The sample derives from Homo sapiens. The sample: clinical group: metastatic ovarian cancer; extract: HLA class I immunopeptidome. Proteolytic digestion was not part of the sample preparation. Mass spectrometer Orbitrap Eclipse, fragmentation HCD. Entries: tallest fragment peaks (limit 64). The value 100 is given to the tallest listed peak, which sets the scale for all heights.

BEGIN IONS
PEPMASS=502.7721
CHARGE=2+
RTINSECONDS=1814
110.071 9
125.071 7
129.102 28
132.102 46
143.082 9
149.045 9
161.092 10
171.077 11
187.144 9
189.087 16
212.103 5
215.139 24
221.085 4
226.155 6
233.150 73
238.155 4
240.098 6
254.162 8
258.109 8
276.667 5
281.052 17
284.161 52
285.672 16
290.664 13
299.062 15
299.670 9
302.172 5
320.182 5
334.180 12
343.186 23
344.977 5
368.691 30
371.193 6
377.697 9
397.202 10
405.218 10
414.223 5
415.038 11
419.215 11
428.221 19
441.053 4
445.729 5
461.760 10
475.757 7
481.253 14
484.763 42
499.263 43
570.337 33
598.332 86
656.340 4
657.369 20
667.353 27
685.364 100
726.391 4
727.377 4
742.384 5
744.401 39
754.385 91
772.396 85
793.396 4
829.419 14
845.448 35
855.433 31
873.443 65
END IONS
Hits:
1. RPTGSVSSTL - confident
Mods: none | Theoretical neutral mass: 1003.5298 Da | Precursor error: -0.2 ppm | Explained intensity: 70% | Bond coverage: 6 of 9 | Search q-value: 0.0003 | Source protein: E3 ubiquitin-protein ligase ZNF598 (ZNF598, Q86UK7) | Position in protein: 568-577 | Species: Homo sapiens | Neutral mass: 1003.530 Da | Stretches of unproven order: R1-P2, T3-S5
Peak assignments: 132.102: y1, 233.150: y2, 320.182: y3, 254.162: b2, 499.263: b5, 598.332: b6, 299.670: b6(2+), 685.364: b7, 343.186: b7(2+), 772.396: b8, 873.443: b9, 215.139: y2-H2O, 302.172: y3-H2O, 481.253: b5-H2O, 290.664: b6-H2O(2+), 667.353: b7-H2O, 334.180: b7-H2O(2+), 754.385: b8-H2O, 377.697: b8-H2O(2+), 855.433: b9-H2O, 428.221: b9-H2O(2+), 570.337: a6, 657.369: a7, 744.401: a8, 845.448: a9, 161.092: internal ST-CO, 171.077: internal ST-H2O, 189.087: internal ST